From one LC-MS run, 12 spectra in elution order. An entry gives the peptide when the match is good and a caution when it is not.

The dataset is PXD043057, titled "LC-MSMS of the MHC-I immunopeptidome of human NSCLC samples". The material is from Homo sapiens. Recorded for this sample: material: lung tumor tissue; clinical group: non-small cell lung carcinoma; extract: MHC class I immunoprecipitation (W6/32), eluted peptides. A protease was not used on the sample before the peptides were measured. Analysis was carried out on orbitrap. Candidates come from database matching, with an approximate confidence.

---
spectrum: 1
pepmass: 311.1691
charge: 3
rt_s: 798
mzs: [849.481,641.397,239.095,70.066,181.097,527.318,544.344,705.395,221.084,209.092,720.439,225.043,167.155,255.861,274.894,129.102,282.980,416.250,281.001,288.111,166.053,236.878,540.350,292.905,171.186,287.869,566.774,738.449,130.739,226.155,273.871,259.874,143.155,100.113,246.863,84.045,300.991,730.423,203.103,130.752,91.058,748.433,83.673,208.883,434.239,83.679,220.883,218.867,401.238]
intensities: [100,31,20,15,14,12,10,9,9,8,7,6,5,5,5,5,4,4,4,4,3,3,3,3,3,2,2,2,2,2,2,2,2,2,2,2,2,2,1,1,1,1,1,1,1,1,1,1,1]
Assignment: EPPKKSVM(+15.99)
Estimated probability: 0.90
Formula: C40H70N10O13S | Cleavages seen: 2 of 7 | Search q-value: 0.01 | Species: Homo sapiens
Annotated peaks:
70.066	immonium P
84.045	immonium E-H2O
166.053	y1
209.092	b2-H2O
416.250	y4-CH4SO
434.239	b4-H2O
544.344	y5-CH4SO
641.397	y6-CH4SO
705.395	y6
738.449	y7-CH4SO
748.433	b7-H2O

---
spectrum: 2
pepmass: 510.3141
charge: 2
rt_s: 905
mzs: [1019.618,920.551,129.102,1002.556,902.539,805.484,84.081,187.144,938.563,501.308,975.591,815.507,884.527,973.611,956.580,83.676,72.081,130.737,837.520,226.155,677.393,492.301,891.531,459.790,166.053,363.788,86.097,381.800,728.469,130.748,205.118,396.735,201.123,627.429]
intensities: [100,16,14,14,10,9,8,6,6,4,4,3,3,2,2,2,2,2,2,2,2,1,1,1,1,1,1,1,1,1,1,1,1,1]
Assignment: TLKRKTSSV
Estimated probability: 0.99
Formula: C43H82N14O14 | Cleavages seen: 7 of 8 | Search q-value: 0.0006 | Species: Homo sapiens
Annotated peaks:
72.081	immonium V
84.081	immonium K-NH3
86.097	immonium L/I
187.144	a2
205.118	y2
459.790	y8(2+)
501.308	precursor-H2O(2+)
627.429	b5
677.393	y6
728.469	b6
805.484	y7
815.507	b7
884.527	b8-H2O
902.539	b8
1019.618	precursor

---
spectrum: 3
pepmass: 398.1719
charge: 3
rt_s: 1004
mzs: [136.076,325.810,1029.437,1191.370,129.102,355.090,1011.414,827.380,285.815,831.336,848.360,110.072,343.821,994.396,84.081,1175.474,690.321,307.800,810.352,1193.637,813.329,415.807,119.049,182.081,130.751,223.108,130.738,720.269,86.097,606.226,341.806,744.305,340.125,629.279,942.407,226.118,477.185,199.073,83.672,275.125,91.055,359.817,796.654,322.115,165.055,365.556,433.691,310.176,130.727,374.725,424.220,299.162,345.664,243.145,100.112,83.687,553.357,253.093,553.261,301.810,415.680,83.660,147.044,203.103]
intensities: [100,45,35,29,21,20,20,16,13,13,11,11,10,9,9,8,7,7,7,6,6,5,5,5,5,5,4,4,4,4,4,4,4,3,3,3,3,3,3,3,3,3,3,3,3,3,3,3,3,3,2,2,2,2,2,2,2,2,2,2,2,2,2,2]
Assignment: YSDHHENKY
Estimated probability: 0.99
Formula: C52H69N15O18 | Cleavages seen: 8 of 8 | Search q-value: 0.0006 | Species: Homo sapiens
Annotated peaks:
84.081	immonium K-NH3
110.072	immonium H
136.076	immonium Y
182.081	y1
223.108	a2
243.145	int NK
253.093	int DH
275.125	int HH
310.176	y2
322.115	int SDH-H2O
340.125	int SDH
345.664	y5(2+)
424.220	y3
477.185	int SDHH
553.261	y4
690.321	y5
810.352	y6-NH3
827.380	y6
942.407	y7
994.396	b8-NH3
1029.437	y8

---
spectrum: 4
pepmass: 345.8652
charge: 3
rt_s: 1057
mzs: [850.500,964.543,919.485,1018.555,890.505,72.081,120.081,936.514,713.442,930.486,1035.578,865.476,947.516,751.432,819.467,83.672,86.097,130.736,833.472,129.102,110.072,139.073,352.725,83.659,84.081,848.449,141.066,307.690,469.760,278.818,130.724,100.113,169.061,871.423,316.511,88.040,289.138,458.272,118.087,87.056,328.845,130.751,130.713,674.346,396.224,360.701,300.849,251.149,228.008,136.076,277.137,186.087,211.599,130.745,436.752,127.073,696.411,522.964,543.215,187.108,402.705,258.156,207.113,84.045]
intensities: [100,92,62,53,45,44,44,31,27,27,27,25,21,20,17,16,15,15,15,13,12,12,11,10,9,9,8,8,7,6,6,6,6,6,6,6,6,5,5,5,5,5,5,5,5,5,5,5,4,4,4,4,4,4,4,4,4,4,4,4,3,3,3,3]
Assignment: ANHVRPRSV
Estimated probability: 0.99
Formula: C43H74N18O12 | Cleavages seen: 6 of 8 | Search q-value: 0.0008 | Species: Homo sapiens
Annotated peaks:
72.081	immonium V
87.056	immonium N
110.072	immonium H
118.087	y1
169.061	b2-NH3
186.087	b2
187.108	y2-H2O
307.690	y5(2+)
458.272	y4
696.411	y6-NH3
713.442	y6
833.472	y7-NH3
850.500	y7
947.516	y8-NH3
964.543	y8
1035.578	precursor

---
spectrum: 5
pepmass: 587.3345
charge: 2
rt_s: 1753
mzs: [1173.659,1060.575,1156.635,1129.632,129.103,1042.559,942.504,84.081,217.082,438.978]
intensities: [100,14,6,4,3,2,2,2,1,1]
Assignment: TLKEREREL
Estimated probability: 0.60
Annotated peaks:
84.081	immonium K-NH3
942.504	y7-NH3
1042.559	b8
1173.659	precursor

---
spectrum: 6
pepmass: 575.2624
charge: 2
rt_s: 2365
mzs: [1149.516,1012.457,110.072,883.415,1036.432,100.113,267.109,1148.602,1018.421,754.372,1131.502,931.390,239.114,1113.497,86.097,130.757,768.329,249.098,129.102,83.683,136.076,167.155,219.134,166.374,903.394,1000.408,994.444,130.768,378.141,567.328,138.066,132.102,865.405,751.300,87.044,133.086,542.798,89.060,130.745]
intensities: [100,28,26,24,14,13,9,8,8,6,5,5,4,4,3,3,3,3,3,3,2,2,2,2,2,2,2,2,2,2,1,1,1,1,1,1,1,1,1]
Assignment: HEESREYSL
Estimated probability: 0.99
Formula: C48H72N14O19 | Cleavages seen: 6 of 8 | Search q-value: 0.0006 | Species: Homo sapiens
Annotated peaks:
86.097	immonium L/I
110.072	immonium H
132.102	y1
136.076	immonium Y
219.134	y2
239.114	a2
249.098	b2-H2O
267.109	b2
378.141	b3-H2O
751.300	b6-NH3
754.372	y6
768.329	b6
865.405	y7-H2O
883.415	y7
903.394	a7
931.390	b7
994.444	y8-H2O
1000.408	b8-H2O
1012.457	y8
1018.421	b8
1149.516	precursor

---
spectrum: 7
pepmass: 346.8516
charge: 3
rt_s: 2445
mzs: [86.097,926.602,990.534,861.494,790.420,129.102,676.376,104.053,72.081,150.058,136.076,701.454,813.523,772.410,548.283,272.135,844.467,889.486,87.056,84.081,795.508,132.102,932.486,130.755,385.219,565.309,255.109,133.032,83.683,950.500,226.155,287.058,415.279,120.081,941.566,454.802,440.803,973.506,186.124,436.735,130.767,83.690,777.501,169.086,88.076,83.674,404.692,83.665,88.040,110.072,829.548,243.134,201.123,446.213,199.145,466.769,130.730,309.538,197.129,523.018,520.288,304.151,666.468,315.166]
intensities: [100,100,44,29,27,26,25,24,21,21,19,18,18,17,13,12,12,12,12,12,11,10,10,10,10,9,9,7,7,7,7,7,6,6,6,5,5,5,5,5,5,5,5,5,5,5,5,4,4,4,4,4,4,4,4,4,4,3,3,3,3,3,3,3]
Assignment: DRIYKNVM
Estimated probability: 0.99
Formula: C45H75N13O13S | Cleavages seen: 6 of 7 | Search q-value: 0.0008
Annotated peaks:
72.081	immonium V
84.081	immonium K-NH3
86.097	immonium L/I
87.056	immonium N
88.040	a1
104.053	immonium M
136.076	immonium Y
150.058	y1
255.109	b2-NH3
272.135	b2
385.219	b3
436.735	b7-NH3(2+)
520.288	a4
548.283	b4
676.376	b5
772.410	b6-H2O
790.420	b6
861.494	a7
889.486	b7

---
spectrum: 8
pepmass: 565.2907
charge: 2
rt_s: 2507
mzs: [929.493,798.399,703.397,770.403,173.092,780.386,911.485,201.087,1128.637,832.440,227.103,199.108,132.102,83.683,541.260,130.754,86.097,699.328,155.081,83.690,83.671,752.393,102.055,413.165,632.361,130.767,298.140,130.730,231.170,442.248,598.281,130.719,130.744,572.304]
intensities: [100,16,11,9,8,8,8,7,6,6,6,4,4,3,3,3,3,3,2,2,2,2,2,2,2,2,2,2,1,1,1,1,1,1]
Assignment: AEPEADKGTVL
Estimated probability: 0.99
Formula: C48H80N12O19 | Cleavages seen: 6 of 10 | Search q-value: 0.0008 | Species: Homo sapiens
Annotated peaks:
86.097	immonium L/I
102.055	immonium E
132.102	y1
173.092	a2
199.108	int EP-CO
201.087	b2
227.103	int EP
231.170	y2
298.140	b3
413.165	int PEAD
541.260	int PEADK
598.281	int PEADKG
632.361	y6
703.397	y7
832.440	y8
911.485	y9-H2O
929.493	y9

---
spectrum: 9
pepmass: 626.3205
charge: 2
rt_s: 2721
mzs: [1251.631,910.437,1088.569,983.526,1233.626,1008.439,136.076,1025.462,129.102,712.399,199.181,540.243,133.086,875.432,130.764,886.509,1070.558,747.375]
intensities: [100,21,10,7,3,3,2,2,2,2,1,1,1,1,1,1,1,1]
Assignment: LLDVRDRDSY
Estimated probability: 0.99
Formula: C53H86N16O19 | Cleavages seen: 5 of 9 | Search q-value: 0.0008 | Species: Homo sapiens
Annotated peaks:
136.076	immonium Y
199.181	a2
540.243	y4
712.399	b6
910.437	y7
983.526	b8
1008.439	y8-NH3
1025.462	y8
1070.558	b9
1251.631	precursor

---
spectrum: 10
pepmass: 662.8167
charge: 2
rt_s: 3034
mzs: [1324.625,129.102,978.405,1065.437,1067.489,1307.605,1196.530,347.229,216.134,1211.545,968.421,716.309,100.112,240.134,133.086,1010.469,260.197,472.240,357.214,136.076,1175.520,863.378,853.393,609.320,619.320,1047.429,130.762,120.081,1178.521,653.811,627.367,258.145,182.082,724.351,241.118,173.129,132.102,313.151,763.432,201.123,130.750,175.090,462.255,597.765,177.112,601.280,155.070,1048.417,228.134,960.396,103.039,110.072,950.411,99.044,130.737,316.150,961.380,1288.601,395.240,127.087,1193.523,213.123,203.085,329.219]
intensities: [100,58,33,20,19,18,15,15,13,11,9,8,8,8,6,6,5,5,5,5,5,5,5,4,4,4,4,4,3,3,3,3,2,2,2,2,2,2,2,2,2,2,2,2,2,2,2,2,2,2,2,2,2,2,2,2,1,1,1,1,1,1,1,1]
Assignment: KEVDEDFDSKL
Estimated probability: 0.99
Formula: C57H89N13O23 | Cleavages seen: 10 of 10 | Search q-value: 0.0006 | Species: Homo sapiens
Annotated peaks:
120.081	immonium F
132.102	y1
216.134	int SK
240.134	b2-H2O
241.118	b2-NH3
258.145	b2
260.197	y2
329.219	a3
347.229	y3
357.214	b3
462.255	y4
472.240	b4
601.280	b5
609.320	y5
653.811	precursor-H2O(2+)
716.309	b6
724.351	y6
853.393	y7
863.378	b7
950.411	y8-H2O
960.396	b8-H2O
961.380	b8-NH3
968.421	y8
978.405	b8
1047.429	b9-H2O
1048.417	b9-NH3
1065.437	b9
1067.489	y9
1175.520	b10-H2O
1178.521	y10-H2O
1193.523	b10
1196.530	y10
1324.625	precursor

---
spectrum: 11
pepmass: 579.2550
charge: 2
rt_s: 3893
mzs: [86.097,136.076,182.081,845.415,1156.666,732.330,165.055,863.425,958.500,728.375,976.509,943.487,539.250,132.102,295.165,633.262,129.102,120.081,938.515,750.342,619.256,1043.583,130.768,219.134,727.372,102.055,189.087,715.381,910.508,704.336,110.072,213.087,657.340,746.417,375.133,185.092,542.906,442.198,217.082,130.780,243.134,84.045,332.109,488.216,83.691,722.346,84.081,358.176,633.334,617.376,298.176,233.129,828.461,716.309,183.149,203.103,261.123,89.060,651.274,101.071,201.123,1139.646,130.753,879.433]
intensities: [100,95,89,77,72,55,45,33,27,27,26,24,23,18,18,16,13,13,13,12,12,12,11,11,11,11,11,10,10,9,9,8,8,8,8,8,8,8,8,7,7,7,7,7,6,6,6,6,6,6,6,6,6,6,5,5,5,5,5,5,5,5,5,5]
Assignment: IMDQMPPYY
Estimated probability: 0.99
Formula: C53H76N10O15S2 | Cleavages seen: 4 of 8 | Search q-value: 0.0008 | Species: Homo sapiens
Annotated peaks:
84.045	immonium Q-NH3
86.097	immonium L/I
101.071	immonium Q
136.076	immonium Y
182.081	y1
358.176	int PPY
375.133	int MDQ
442.198	y3
488.216	b4
539.250	y4
619.256	b5
716.309	b6

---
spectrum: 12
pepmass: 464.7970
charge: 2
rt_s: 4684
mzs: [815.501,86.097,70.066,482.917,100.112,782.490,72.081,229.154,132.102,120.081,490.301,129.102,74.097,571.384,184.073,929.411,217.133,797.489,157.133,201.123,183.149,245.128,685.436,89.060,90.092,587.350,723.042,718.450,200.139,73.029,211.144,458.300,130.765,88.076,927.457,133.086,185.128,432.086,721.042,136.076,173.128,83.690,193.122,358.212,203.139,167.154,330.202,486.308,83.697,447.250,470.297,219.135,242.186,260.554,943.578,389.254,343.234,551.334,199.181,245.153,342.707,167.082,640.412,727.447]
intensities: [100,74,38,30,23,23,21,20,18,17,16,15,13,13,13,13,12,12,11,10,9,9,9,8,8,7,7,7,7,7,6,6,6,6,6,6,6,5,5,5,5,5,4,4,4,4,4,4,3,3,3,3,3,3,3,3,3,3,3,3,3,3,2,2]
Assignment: LPFIKTPL
Estimated probability: 0.99
Formula: C47H77N9O10 | Cleavages seen: 7 of 7 | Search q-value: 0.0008 | Species: Homo sapiens
Annotated peaks:
70.066	immonium P
86.097	immonium L/I
120.081	immonium F
132.102	y1
183.149	a2
211.144	b2
217.133	int PF-CO
229.154	y2
242.186	int IK
245.128	int PF
330.202	y3
343.234	int IKT
358.212	b3
389.254	int FIK
458.300	y4
486.308	int PFIK
490.301	int FIKT
571.384	y5
718.450	y6
797.489	b7
815.501	y7